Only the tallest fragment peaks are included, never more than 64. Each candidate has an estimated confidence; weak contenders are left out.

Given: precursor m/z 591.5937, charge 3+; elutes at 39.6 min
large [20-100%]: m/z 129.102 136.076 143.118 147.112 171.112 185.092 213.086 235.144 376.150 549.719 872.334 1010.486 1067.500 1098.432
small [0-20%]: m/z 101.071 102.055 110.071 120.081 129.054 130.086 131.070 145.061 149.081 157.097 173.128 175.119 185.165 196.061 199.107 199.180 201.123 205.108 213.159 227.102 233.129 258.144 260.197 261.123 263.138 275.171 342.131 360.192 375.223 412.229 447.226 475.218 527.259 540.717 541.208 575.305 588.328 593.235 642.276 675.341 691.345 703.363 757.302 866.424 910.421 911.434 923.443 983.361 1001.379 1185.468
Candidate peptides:
#1 DPYVLSPEDDDDHQK (prob. 99%)
PTMs: none
Molecular formula: C75H109N19O31
Monoisotopic mass: 1771.7537 Da
Matched intensity: 65%
Cleavages seen: 11 of 14
Protein match: Zinc finger protein 384 (ZNF384, Q8TF68)
Position in protein: 209-223
Neutral mass: 1771.759 Da
Specificity: one end was not made by the enzyme
Fragment annotation: 101.071 Q immonium | 102.055 E immonium | 110.071 H immonium | 129.102 y1-H2O | 130.086 y1-NH3 | 136.076 Y immonium | 147.112 y1 | 173.128 internal LS-CO | 185.092 a2 | 185.165 internal VL-CO | 199.107 internal PE-CO | 201.123 internal LS | 213.086 b2 | 213.159 internal VL | 227.102 internal PE | 233.129 internal PY-CO | 235.144 internal YV-CO | 258.144 y2-NH3 | 261.123 internal PY | 263.138 internal YV | 275.171 y2 | 342.131 internal PED | 360.192 internal PYV | 376.150 b3 | 412.229 y3 | 447.226 a4 | 475.218 b4 | 527.259 y4 | 540.717 y9-H2O^2+ | 541.208 y9-NH3^2+ | 549.719 y9^2+ | 593.235 y10^2+ | 872.334 y7 | 983.361 y8-H2O | 1001.379 y8 | 1098.432 y9 | 1185.468 y10

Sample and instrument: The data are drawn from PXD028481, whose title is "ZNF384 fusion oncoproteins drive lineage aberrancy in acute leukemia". The sample material stems from Homo sapiens. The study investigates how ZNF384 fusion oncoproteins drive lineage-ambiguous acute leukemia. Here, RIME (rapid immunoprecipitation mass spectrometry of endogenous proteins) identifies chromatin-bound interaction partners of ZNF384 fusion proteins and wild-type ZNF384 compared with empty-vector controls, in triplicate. Proteins were proteolysed with trypsin. The mass spectrometer used was Q Exactive, with HCD as the fragmentation method.